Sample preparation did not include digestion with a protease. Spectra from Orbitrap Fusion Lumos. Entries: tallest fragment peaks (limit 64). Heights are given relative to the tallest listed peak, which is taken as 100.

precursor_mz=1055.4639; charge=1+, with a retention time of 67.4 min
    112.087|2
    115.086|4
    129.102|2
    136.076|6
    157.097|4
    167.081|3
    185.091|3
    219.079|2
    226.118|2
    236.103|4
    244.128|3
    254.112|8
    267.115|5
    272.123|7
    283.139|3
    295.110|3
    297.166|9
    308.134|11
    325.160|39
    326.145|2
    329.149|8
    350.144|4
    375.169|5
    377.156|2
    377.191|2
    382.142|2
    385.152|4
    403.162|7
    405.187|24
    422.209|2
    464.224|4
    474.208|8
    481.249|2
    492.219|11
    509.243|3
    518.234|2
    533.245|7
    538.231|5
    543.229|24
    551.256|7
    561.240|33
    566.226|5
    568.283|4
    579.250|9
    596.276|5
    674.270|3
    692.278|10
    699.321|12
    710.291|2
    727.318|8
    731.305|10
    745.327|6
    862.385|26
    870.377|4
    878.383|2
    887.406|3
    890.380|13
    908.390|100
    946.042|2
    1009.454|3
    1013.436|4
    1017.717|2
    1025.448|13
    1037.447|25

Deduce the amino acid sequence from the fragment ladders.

The neutral mass is 1054.457 Da for the 1+ precursor at m/z 1055.4639.

With water plus a proton (19.018) as the starting point, the y ladder from the C-terminus reads:
y2 329.149: +310.131 = tentatively F + Y, order unknown
y ion 731.305: +402.156 = an unread stretch
y ion 887.406: +156.101 = R
End of the y ladder to MH+: 168.06 = an unread stretch

Reading the b ions from the N-terminus, with a proton (1.007) as the start:
b ion 325.160: +324.153 = an unread stretch
b ion 422.209: +97.049 = P
b ion 509.243: +87.034 = S
b ion 596.276: +87.033 = S
b ion 727.318: +131.042 = M
b ion 890.380: +163.062 = Y
Whole peptide (MH+, less water) minus the last b ion: 147.07 = F

Reading, N- to C-terminus: [168.06]RPSSMYF (unresolved stretches are given as masses).

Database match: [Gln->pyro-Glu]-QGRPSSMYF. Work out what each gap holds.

- [Gln->pyro-Glu]-QG: calculated 168.053, observed 168.06
Peptide mass: 1054.454 Da (calculated).

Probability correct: 0.99
Identified fragments: [(112.09, "imm R-NH3"), (136.08, "imm Y"), (254.11, "internal PSS-H2O"), (272.12, "internal PSS"), (297.17, "a3"), (325.16, "b3"), (329.15, "y2"), (382.14, "internal SMY"), (403.16, "internal PSSM"), (405.19, "b4-NH3"), (422.21, "b4"), (481.25, "a5"), (492.22, "b5-NH3"), (509.24, "b5"), (566.23, "internal PSSMY"), (568.28, "a6"), (579.25, "b6-NH3"), (596.28, "b6"), (699.32, "a7"), (710.29, "b7-NH3"), (727.32, "b7"), (731.31, "y6"), (862.39, "a8"), (870.38, "y7-NH3"), (887.41, "y7"), (890.38, "b8"), (1037.45, "parent-H2O")]